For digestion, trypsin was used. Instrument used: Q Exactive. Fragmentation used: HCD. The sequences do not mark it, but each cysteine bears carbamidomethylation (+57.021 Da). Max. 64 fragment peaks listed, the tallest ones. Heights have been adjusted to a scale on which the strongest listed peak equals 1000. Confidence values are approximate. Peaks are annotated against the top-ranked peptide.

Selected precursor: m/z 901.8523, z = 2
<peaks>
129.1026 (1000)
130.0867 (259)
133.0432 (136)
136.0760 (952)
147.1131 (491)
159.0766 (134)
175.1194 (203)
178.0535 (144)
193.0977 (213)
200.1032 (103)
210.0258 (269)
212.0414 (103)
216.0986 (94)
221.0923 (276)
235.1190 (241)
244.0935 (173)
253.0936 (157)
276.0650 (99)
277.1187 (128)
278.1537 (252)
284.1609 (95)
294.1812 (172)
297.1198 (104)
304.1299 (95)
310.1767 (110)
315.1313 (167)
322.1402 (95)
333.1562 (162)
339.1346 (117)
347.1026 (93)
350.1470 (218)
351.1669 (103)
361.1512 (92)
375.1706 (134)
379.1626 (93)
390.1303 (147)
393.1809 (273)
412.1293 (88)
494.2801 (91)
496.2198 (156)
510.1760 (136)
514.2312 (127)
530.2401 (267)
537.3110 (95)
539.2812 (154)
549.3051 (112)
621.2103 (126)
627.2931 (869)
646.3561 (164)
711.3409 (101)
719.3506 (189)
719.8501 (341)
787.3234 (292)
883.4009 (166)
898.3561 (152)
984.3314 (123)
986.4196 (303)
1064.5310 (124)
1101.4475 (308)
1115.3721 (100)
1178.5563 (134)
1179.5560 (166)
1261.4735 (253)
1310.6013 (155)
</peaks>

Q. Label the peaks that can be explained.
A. 129.10 y_1-H2O+; 130.09 y_1-NH3+; 133.04 immonium C(cam); 136.08 immonium Y; 147.11 y_1+; 159.08 internal GT; 193.10 a_2+; 200.10 internal AQ; 216.10 internal GTG; 221.09 b_2+; 235.12 internal PH; 253.09 internal HD; 276.07 internal CD; 278.15 y_2+; 304.13 b_3-H2O+; 315.13 internal DAQ; 322.14 b_3+; 347.10 internal CDA; 350.15 internal PHD; 351.17 a_4+; 361.15 b_4-H2O+; 375.17 y_3-H2O+; 379.16 b_4+; 393.18 y_3+; 510.18 internal CPHD; 530.24 y_4+; 627.29 y_5+; 787.32 y_6+; 898.36 y_7-NH3+; 986.42 y_8+; 1101.45 y_9+; 1261.47 y_10+

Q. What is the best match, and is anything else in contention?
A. YGTGYCDAQCPHDMK
Conf.: firm

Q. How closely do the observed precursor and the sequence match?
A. theoretical_mz=901.8502; error=+2.3 ppm.

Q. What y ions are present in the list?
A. y1, y2, y3, y4, y5, y6, y8, y9 and y10.